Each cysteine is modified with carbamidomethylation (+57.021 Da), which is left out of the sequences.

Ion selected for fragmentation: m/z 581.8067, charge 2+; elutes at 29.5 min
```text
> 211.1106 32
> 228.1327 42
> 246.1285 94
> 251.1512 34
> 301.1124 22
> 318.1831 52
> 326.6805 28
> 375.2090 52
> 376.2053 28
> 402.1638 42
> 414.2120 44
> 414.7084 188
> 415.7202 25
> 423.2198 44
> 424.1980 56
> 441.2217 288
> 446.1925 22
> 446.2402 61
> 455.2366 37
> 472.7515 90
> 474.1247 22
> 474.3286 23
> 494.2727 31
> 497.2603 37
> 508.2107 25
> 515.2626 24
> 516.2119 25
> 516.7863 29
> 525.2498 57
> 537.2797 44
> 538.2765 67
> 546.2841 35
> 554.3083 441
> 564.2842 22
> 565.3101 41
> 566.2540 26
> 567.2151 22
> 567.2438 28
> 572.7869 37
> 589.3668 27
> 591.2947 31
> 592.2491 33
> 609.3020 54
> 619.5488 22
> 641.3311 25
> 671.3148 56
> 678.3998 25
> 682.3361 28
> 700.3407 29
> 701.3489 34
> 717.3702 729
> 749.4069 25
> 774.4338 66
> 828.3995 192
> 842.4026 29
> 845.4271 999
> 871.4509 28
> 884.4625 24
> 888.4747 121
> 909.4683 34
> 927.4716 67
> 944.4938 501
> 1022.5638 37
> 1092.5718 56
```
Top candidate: AFVQYLHER (confident, 99%)
PTMs: none; Calculated mass: 1161.5931 Da; Matched intensity: 72%; Bonds covered: 6 of 8; Observed mass: 1161.599 Da
Peaks accounted for: 441.2217: y(3), 554.3083: y(4), 717.3702: y(5), 845.4271: y(6), 423.2198: y(6)^2+, 944.4938: y(7), 472.7515: y(7)^2+, 546.2841: y(8)^2+, 318.1831: b(3), 446.2402: b(4), 609.3020: b(5), 424.1980: y(3)-NH3, 537.2797: y(4)-NH3, 700.3407: y(5)-NH3, 828.3995: y(6)-NH3, 414.2120: y(6)-H2O^2+, 414.7084: y(6)-NH3^2+, 927.4716: y(7)-NH3, 591.2947: b(5)-H2O, 228.1327: internal VQ, 251.1512: internal LH

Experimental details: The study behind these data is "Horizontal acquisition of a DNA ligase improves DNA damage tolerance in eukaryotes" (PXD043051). Species of origin: Adineta vaga. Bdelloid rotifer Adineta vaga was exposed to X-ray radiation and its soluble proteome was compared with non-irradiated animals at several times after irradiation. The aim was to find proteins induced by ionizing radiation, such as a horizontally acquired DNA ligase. Conditions of this sample: material: whole animal soluble protein extract. Cleaved with trypsin. Data were collected on timsTOF Pro.